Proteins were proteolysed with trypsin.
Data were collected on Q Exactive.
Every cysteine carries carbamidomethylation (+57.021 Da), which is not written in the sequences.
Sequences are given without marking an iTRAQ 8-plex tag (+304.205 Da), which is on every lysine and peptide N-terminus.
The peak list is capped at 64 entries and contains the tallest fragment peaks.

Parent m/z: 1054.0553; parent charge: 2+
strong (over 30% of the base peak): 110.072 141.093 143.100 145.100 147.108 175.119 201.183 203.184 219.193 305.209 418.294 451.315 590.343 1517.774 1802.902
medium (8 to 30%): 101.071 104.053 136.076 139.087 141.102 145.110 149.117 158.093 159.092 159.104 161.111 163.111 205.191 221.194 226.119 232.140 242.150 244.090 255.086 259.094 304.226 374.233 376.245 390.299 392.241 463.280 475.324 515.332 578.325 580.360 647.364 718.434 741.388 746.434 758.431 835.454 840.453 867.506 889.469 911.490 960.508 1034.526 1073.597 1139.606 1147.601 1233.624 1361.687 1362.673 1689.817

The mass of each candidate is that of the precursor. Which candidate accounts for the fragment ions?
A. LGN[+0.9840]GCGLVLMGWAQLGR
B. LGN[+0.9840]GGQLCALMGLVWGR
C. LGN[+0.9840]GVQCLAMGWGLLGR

C.

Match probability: 0.99
Assigned peaks:
101.07: imm. Q
104.05: imm. M
158.09: y1-NH3
159.09: imm. W
175.12: y1
232.14: y2
390.30: a1
418.29: b1
475.32: b2
515.33: y5
590.34: b3
647.36: b4
746.43: b5
758.43: y7
889.47: y8
960.51: y9
1034.53: b7
1073.60: y10
1147.60: b8
1233.62: y11
1361.69: y12
1517.77: y14
1689.82: y16